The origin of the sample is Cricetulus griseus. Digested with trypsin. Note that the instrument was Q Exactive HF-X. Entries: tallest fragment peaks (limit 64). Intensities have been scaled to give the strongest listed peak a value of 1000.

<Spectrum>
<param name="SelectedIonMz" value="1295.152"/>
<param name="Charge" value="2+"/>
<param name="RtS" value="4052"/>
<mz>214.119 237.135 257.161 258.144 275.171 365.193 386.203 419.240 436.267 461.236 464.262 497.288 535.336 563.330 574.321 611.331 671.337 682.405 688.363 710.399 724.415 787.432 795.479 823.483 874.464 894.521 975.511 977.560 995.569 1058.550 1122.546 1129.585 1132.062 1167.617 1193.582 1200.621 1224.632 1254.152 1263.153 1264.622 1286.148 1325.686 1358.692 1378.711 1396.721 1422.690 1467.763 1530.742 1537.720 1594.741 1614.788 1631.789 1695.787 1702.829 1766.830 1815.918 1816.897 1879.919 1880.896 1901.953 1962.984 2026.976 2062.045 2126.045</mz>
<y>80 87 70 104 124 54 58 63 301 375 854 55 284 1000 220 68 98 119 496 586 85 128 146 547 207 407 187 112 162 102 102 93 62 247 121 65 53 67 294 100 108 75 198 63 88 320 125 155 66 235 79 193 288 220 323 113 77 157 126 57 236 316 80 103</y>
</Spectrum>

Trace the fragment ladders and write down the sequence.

The precursor's neutral mass is 2588.289 Da, given m/z 1295.152 and charge 2+.

Take water plus a proton (19.018) as the start and read the y series from the C-terminus:
y2 275.171: +256.153 = possibly K + Q (order not shown)
y(n) 461.236: +186.065 = possibly W, or A + D, or E + G (order not shown)
y(n) 574.321: +113.085 = L/I
y(n) 688.363: +114.042 = N
y(n) 787.432: +99.069 = V
y(n) 874.464: +87.032 = S
y(n) 975.511: +101.047 = T
y(n) 1122.546: +147.035 = M(+15.99)
y(n) 1193.582: +71.036 = A
y(n) 1264.622: +71.040 = A
y(n) 1422.690: +158.068 = possibly A + S, or G + T (order not shown)
y(n) 1537.720: +115.030 = perhaps D
y(n) 1594.741: +57.021 = G
y(n) 1695.787: +101.046 = T
y(n) 1766.830: +71.043 = A
y(n) 1879.919: +113.089 = L/I
y(n) 2026.976: +147.057 = F
y(n) 2126.045: +99.069 = V
What is left from the last y ion to MH+: 463.25 = a gap (residues unknown)

b series | from N-terminus | start H+ (1.007):
b2 214.119: +213.112 = possibly G + R, or N + V (order not shown)
b4 464.262: +250.143 = possibly H + L/I (order not shown)
b5 563.330: +99.068 = V
b6 710.399: +147.069 = F
b7 823.483: +113.084 = L/I
b8 894.521: +71.038 = A
b9 995.569: +101.048 = T
b11 1167.617: +172.048 = possibly D + G (order not shown)
b12 1224.632: +57.015 = G
b13 1325.686: +101.054 = T
b14 1396.721: +71.035 = A
b15 1467.763: +71.042 = A
b16 1614.788: +147.025 = M(+15.99)
b(n) 1901.953: +287.165 = a gap (residues unknown)

What the steps support is {213.112}{250.143}VFLATG{115.030}GTAAM(+15.99)TSVNL{186.065}{256.153}; they leave the rest open. Each L may be isoleucine.

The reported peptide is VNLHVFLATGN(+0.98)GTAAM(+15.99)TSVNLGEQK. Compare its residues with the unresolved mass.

213.112: VN, 213.111 by calculation
250.143: LH, 250.143 by calculation
115.030: N(+0.98), 115.027 by calculation
186.065: GE, 186.064 by calculation
256.153: QK, 256.154 by calculation
Whole peptide: calculated 2588.290 Da, measured 2588.289.

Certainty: almost certain
Peak identities: 275.171 is y2 | 461.236 is y4 | 574.321 is y5 | 688.363 is y6 | 787.432 is y7 | 874.464 is y8 | 975.511 is y9 | 1122.546 is y10 | 1193.582 is y11 | 1264.622 is y12 | 1422.690 is y14 | 1537.720 is y15 | 1594.741 is y16 | 1695.787 is y17 | 1766.830 is y18 | 1879.919 is y19 | 2026.976 is y20 | 2126.045 is y21 | 1132.062 is y22++ | 214.119 is b2 | 464.262 is b4 | 563.330 is b5 | 710.399 is b6 | 823.483 is b7 | 894.521 is b8 | 995.569 is b9 | 1167.617 is b11 | 1224.632 is b12 | 1325.686 is b13 | 1396.721 is b14 | 1467.763 is b15 | 1614.788 is b16 | 1901.953 is b19 | 257.161 is y2-H2O | 258.144 is y2-NH3 | 386.203 is y3-H2O | 671.337 is y6-NH3 | 1058.550 is y10-CH4SO | 1129.585 is y11-CH4SO | 1200.621 is y12-CH4SO | 1358.692 is y14-CH4SO | 1530.742 is y16-CH4SO | 1631.789 is y17-CH4SO | 1702.829 is y18-CH4SO | 1815.918 is y19-CH4SO | 1962.984 is y20-CH4SO | 2062.045 is y21-CH4SO | 977.560 is b9-H2O | 1378.711 is b14-H2O | 436.267 is a4 | 535.336 is a5 | 682.405 is a6 | 1263.153 is parent-CH4SO++ | 1286.148 is parent-H2O++ | 237.135 is HV internal | 365.193 is NLH internal | 497.288 is LHVF internal